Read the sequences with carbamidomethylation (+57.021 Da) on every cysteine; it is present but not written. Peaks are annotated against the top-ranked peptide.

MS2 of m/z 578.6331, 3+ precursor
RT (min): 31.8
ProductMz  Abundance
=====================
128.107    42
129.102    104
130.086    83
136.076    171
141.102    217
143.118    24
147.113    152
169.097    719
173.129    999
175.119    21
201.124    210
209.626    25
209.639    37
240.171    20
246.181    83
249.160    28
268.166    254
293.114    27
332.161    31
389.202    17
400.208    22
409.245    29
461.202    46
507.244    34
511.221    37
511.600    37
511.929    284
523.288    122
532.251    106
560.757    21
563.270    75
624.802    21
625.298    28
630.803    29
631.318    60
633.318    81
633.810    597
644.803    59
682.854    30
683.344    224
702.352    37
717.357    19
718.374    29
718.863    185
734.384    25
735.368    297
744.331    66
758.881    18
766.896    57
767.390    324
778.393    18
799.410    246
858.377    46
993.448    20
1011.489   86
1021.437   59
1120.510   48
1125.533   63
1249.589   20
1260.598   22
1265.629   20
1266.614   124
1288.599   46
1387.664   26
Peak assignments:
147.11,y1
246.18,y2
409.25,y3
523.29,y4
735.37,y6
1266.61,y10
633.81,y10^2+
683.34,y11^2+
718.86,y12^2+
767.39,y13^2+
511.93,y13^3+
201.12,b2
129.10,y1-H2O
130.09,y1-NH3
1249.59,y10-NH3
624.80,y10-H2O^2+
625.30,y10-NH3^2+
758.88,y13-NH3^2+
173.13,a2
141.10,PA-CO internal
169.10,PA internal
268.17,VPA internal
532.25,PYRD internal
744.33,PYRDPN(deam) internal
136.08,imm. Y
Top hit: TVPAVPYRDPN(deam)NYVK
Estimated confidence: 90%
Close rivals: TVPAVPYRDPNN(deam)YVK [5%]
These differ only in where the modification sits.
Mods: deamidation on N11 | Molecular formula: C79H120N20O24 | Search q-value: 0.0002 | Precursor neutral mass: 1732.877 Da | Residues whose order the peaks leave open: T1-V2, P6-D9, P10-N11

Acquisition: Sample origin: Synechocystis sp. PCC 6803 substr. GT-I. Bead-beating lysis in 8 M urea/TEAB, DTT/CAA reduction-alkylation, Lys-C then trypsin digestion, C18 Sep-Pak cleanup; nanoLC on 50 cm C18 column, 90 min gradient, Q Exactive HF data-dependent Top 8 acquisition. Sample details: strain: PCC 6803 substrain GT-I; material: cells; medium: BG-11; setting: turbidostat photobioreactor, artificial day-night light regime, 7% CO2. Enzyme: trypsin. Fragment spectra were generated by HCD and measured on Q Exactive HF.